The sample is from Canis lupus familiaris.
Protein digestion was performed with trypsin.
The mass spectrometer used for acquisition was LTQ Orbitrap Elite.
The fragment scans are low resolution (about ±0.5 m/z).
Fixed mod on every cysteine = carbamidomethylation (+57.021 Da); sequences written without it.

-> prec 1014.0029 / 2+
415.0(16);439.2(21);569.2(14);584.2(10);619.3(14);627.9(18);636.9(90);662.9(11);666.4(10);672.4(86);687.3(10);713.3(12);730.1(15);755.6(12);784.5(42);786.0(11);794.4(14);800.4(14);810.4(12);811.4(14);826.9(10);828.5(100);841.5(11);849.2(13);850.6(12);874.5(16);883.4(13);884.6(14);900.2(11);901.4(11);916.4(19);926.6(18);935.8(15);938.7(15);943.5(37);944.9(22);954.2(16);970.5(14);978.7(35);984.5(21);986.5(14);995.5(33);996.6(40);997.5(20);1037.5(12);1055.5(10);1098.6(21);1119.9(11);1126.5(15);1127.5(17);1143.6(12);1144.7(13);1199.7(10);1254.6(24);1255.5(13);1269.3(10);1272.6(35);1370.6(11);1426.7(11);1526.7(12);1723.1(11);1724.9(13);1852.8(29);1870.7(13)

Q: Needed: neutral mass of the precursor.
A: In daltons, 2025.991, from (m/z − 1.00728) × 2.

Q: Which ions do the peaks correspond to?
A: 569.2 [b5], 584.2 [y5-NH3], 636.9 [y11++], 672.4 [y6], 730.1 [y13++], 828.5 [y7], 926.6 [y8-NH3], 943.5 [y8], 978.7 [y17++], 1055.5 [y9-NH3], 1143.6 [y10], 1254.6 [y11-H2O], 1255.5 [y11-H2O isotope], 1272.6 [y11], 1370.6 [y12-NH3], 1426.7 [b13], 1724.9 [b16], 1852.8 [b17]

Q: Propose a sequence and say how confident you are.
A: ALQQQADEAEDRAQGLQR
Estimated probability: 0.99
Other possibilities: none in contention

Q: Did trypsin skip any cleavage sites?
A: Yes, 1; the enzyme did not cut after R12.